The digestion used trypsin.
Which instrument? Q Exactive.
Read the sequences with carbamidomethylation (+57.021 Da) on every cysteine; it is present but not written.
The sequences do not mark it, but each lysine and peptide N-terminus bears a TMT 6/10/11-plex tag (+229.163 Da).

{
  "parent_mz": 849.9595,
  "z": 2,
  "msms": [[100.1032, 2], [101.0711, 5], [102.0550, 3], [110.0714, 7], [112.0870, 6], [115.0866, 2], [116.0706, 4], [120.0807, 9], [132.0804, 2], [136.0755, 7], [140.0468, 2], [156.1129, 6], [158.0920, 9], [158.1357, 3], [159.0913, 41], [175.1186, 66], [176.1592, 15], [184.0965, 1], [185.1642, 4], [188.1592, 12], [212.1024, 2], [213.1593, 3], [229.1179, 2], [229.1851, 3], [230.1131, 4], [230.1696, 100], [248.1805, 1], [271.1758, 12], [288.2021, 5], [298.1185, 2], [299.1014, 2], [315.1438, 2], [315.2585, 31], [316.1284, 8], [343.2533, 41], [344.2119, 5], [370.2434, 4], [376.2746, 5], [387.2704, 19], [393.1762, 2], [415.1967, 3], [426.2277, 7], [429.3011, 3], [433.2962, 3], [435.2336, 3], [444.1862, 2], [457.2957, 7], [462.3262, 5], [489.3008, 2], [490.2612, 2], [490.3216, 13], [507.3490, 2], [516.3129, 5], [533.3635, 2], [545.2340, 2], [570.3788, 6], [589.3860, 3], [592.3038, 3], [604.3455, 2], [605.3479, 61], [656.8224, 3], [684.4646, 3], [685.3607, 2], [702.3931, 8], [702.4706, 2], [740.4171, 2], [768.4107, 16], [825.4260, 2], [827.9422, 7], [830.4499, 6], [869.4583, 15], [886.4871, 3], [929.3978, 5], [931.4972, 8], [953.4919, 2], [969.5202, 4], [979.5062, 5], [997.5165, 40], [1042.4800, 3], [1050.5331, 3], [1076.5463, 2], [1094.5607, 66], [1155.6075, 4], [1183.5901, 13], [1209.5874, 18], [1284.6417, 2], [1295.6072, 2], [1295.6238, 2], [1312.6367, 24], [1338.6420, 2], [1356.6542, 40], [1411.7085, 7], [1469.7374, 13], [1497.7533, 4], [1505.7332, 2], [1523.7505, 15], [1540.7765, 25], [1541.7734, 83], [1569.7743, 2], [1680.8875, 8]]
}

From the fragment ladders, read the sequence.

Neutral precursor mass: 1697.904 Da, from m/z 849.9595 at charge 2+.

For the y series, read from the C-terminus and start from water plus a proton (19.018):
y1 175.1186: +156.1008 = R
y2 288.2021: +113.0835 = L/I
y3 387.2704: +99.0683 = V
y4 516.3129: +129.0425 = E
y5 702.3931: +186.0802 = W
y6 830.4499: +128.0568 = Q
y7 931.4972: +101.0473 = T
y8 1094.5607: +163.0635 = Y
y9 1209.5874: +115.0267 = D
y10 1356.6542: +147.0668 = F
From: last y ion; to: whole peptide (MH+); difference: 342.26 = L/I with the terminal +229.16

b series, N-terminal residue first, counted from a proton (1.007):
b1 343.2533: +342.2460 = L/I with the terminal +229.16
b2 490.3216: +147.0683 = F
b3 605.3479: +115.0263 = D
b4 768.4107: +163.0628 = Y
b5 869.4583: +101.0476 = T
b6 997.5165: +128.0582 = Q
b7 1183.5901: +186.0736 = W
b8 1312.6367: +129.0466 = E
b9 1411.7085: +99.0718 = V
MH+ less water exceeds the last b ion by 269.19, corresponding to possibly L/I + R

This spectrum was matched to LFDYTQWEVLR, which has a computed mass of 1697.898 Da. Caveat: nothing in these steps tells L from I.

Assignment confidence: firm
Interpreted peaks: {"230.1696": "whole tag", "1094.5607": "y8", "175.1186": "y1", "605.3479": "b3", "159.0913": "imm(W)", "343.2533": "b1", "1356.6542": "y10", "997.5165": "b6", "315.2585": "a1", "1312.6367": "b8", "387.2704": "y3", "1209.5874": "y9", "768.4107": "b4", "869.4583": "b5", "1183.5901": "b7", "490.3216": "b2", "271.1758": "y2-NH3", "120.0807": "imm(F)", "158.0920": "y1-NH3", "931.4972": "y7", "702.3931": "y5", "316.1284": "internal-WE", "1411.7085": "b9", "136.0755": "imm(Y)", "112.0870": "imm(R-NH3)", "830.4499": "y6", "101.0711": "imm(Q)", "288.2021": "y2", "462.3262": "a2", "979.5062": "b6-H2O", "516.3129": "y4", "230.1131": "internal-TQ", "1155.6075": "a7", "370.2434": "y3-NH3", "969.5202": "a6", "185.1642": "internal-VL-CO", "213.1593": "internal-VL", "102.0550": "imm(E)", "415.1967": "internal-WEV", "212.1024": "internal-TQ-H2O", "740.4171": "a4", "444.1862": "internal-QWE", "1076.5463": "y8-H2O", "315.1438": "internal-QW", "1284.6417": "a8", "545.2340": "internal-TQWE", "298.1185": "internal-WE-H2O", "685.3607": "y5-NH3", "229.1179": "internal-EV", "1295.6072": "b8-NH3", "1338.6420": "y10-H2O", "393.1762": "internal-YTQ"}